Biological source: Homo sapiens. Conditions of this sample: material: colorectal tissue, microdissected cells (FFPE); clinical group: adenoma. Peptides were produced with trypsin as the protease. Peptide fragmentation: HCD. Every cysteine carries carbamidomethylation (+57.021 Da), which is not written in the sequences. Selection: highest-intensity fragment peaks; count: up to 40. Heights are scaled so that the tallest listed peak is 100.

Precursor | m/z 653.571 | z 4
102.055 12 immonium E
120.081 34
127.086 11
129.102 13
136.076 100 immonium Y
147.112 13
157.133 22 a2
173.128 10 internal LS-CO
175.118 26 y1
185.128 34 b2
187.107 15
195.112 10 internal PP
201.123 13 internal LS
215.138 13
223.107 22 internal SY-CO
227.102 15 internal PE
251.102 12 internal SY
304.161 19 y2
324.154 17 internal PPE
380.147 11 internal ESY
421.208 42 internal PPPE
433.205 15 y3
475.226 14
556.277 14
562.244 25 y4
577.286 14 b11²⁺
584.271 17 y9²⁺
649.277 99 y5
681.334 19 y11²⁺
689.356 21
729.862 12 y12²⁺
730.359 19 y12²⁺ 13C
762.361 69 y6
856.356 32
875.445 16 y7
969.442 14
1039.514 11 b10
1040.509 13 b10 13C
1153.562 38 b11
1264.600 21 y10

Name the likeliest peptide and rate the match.
LALPGHAESYNPPPEYLLSEEER, very strong, 99%

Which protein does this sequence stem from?
Ribosome biogenesis protein BOP1 (BOP1, Q14137), residues 305 to 327.

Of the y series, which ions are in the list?
y1, y2, y3, y4, y5, y6, y7, y9, y10, y11 and y12.

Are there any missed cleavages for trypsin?
Zero missed sites.

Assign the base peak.
The peak at m/z 136.076 is immonium Y: the immonium ion of tyrosine.